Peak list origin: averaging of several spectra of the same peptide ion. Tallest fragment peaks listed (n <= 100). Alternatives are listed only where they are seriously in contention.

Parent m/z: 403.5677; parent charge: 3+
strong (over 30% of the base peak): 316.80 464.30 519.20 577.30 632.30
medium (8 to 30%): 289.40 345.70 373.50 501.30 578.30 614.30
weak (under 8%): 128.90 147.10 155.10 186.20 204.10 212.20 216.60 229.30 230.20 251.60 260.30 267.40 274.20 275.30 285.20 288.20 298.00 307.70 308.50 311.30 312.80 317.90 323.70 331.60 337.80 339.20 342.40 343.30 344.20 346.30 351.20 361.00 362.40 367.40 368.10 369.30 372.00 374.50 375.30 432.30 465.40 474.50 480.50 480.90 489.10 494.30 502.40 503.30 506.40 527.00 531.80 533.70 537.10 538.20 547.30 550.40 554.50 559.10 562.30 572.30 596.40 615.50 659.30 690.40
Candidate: KSTFLLDSLGK [98%]
Chemical formula: C55H93N13O17
Calculated mass: 1207.6812 Da
Share of listed intensity explained: 69%
Cleavages seen: 4 of 10
Species: Escherichia coli
Order taken from the database: K1-F4, D7-L9, G10-K11
Peak identities: 204.10 is y2, 289.40 is b5++, 316.80 is y6++, 345.70 is b6++, 373.50 is y7++, 464.30 is b4, 465.40 is b4 M+1, 501.30 is y5-H2O, 502.40 is y5-H2O M+1, 519.20 is y5, 577.30 is b5, 578.30 is b5 M+1, 614.30 is y6-H2O, 632.30 is y6, 690.40 is b6

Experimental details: Sample source (organism): Escherichia coli. Fragmentation was carried out by CID. Fragment m/z values are accurate only to about 0.5.